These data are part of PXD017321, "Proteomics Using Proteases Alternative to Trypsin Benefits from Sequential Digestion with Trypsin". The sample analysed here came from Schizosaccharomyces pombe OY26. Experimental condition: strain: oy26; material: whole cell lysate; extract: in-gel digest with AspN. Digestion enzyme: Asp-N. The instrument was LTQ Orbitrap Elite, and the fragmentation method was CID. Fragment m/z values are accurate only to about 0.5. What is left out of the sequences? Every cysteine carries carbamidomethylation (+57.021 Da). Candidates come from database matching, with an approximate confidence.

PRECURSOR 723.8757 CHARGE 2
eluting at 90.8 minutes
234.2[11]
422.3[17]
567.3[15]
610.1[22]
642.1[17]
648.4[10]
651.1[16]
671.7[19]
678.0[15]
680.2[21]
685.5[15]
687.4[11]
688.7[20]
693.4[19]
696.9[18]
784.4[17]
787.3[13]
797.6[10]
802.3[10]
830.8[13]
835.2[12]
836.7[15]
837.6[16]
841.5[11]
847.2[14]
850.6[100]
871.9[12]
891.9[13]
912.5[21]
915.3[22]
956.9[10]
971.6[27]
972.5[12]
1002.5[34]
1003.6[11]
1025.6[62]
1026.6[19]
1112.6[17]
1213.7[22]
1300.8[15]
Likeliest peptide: DITDPRTLLSTSQ (confidence 99%)
Theoretical neutral mass: 1445.7362 Da
Error: +0.5 ppm
Share of listed intensity explained: 34%
Bond coverage: 8 of 12
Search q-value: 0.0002
From protein: Sideroflexin fsf1 (fsf1, O13793)
Residues the ladder does not order: D1-I2, T3-D4, P5-T7
Fragment assignments:
234.2 → y2
422.3 → y4
648.4 → y6
1002.5 → y9
610.1 → y11²⁺
912.5 → b8
1025.6 → b9
1112.6 → b10
1213.7 → b11
1300.8 → b12
1003.6 → y9 iso1
1026.6 → b9 iso1